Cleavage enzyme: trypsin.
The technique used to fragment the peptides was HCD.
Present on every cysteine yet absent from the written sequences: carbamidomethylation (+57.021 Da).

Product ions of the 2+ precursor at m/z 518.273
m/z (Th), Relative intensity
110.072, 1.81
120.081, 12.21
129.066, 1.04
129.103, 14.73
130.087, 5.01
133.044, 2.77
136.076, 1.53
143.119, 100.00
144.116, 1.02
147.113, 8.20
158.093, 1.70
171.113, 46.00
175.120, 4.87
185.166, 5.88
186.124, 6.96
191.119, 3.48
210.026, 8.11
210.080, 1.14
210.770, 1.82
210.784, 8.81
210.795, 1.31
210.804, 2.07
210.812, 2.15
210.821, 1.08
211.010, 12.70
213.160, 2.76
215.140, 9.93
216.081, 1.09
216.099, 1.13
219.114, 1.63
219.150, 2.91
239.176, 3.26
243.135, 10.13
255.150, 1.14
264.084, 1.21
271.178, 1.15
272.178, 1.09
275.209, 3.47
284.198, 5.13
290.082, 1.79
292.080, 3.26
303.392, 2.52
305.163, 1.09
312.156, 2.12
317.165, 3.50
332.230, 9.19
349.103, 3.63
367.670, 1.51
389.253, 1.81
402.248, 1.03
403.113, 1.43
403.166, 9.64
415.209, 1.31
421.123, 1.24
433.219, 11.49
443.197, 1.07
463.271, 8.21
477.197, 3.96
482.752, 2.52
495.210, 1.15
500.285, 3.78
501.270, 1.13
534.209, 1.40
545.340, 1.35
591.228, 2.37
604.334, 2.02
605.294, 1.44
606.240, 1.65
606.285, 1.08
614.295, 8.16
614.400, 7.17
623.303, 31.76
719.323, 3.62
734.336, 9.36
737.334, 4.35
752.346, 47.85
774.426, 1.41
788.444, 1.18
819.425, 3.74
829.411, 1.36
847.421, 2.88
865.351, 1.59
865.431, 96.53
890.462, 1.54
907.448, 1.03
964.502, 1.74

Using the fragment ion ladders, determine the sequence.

Neutral precursor mass: 1034.531 Da, from m/z 518.273 at charge 2+.

From a start of water plus a proton (19.018), the y ions read from the C-terminal end:
y1 147.113: +128.095 = K
y2 275.209: +128.096 = K
y3 332.230: +57.021 = G
y4 463.271: +131.041 = M
y5 623.303: +160.032 = C(+57.02)
y6 752.346: +129.043 = E
y7 865.431: +113.085 = L/I
y8 964.502: +99.071 = V
Last y -> MH+ (whole peptide): 71.04 = A

b series from the N-terminal end, starting value H+ (1.007):
b2 171.113: +170.106 = a gap (could be A + V, or G + L/I, in either order)
b3 284.198: +113.085 = L/I

Result: AVLECMGKK, 1034.525 Da (calculated). Caveat: nothing in these steps tells L from I.

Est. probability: 99%
What each peak is: y1 (147.113), y2 (275.209), y3 (332.230), y4 (463.271), y5 (623.303), y5(2+) (312.156), y6 (752.346), y7 (865.431), y7(2+) (433.219), y8 (964.502), y8(2+) (482.752), b2 (171.113), b3 (284.198), y1-18 (129.103), y1-17 (130.087), y6-18 (734.336), y6-18(2+) (367.670), y7-18 (847.421), a2 (143.119), int VL-28 (185.166), int GK (186.124), int VL (213.160), int LE-28 (215.140), int LE (243.135), int CM-28 (264.084), int EC (290.082), int CM (292.080), int MGK (317.165), int CMG (349.103), int ECM-18 (403.113), int LEC (403.166), int ECM (421.123), int CMGK (477.197), int LECM (534.209), C(cam) immonium (133.044)